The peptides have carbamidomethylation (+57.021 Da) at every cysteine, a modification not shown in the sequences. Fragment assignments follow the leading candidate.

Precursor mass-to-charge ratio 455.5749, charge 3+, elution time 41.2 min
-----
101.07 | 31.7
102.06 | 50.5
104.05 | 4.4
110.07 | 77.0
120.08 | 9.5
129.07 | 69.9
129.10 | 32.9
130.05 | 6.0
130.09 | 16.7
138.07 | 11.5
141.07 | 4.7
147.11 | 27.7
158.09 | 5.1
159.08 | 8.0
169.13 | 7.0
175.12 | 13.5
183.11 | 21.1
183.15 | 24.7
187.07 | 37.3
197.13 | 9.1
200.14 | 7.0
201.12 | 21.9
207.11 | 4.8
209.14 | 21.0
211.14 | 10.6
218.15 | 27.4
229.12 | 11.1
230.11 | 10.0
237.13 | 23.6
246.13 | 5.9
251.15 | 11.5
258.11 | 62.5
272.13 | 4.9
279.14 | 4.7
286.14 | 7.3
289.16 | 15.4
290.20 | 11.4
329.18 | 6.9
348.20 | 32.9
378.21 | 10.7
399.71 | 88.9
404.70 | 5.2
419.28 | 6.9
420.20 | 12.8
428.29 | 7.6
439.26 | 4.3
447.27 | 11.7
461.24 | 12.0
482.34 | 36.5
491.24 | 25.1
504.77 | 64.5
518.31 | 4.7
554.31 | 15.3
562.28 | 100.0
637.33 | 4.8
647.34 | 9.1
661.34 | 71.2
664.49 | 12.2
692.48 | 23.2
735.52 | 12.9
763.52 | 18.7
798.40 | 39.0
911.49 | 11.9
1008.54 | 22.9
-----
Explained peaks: 175.12 y1 +R; 289.16 y3 +GG; 420.20 y4 +M; 491.24 y5 +A; 562.28 y6 +A; 661.34 y7 +V; 798.40 y8 +H; 399.71 y8^2+; 911.49 y9 +L; 1008.54 y10 +P; 504.77 y10^2+; 554.31 y11^2+ +V; 647.34 y13^2+ +GE; 129.07 b2 +AG; 258.11 b3 +E; 158.09 y1-17; 272.13 y3-17; 101.07 a2; 230.11 a3; 159.08 internal GE-28; 169.13 internal VP-28; 183.15 internal PL-28; 187.07 internal GE; 197.13 internal VP; 201.12 internal EV-28; 209.14 internal HV-28; 211.14 internal PL; 229.12 internal EV; 237.13 internal HV; 251.15 internal LH; 286.14 internal GEV; 348.20 internal PLH; 447.27 internal VPLH; 518.31 internal PLHVA; 102.06 immonium E; 104.05 immonium M; 110.07 immonium H
Proposed sequence: AGEVPLHVAAMGGR
How sure: firm
Molecular formula: C58H97N19O17S
Calculated monoisotopic mass: 1363.7031 Da
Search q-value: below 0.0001
Organism: Myxococcus xanthus
Neutral mass: 1363.703 Da
Order not shown by the fragments: none

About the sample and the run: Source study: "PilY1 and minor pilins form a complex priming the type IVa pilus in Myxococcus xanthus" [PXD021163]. Organism(s): Myxococcus xanthus DK 1622. Conditions of this sample: strain: DK1622 derivative. Cleavage enzyme: trypsin. The instrument in this experiment was Q Exactive.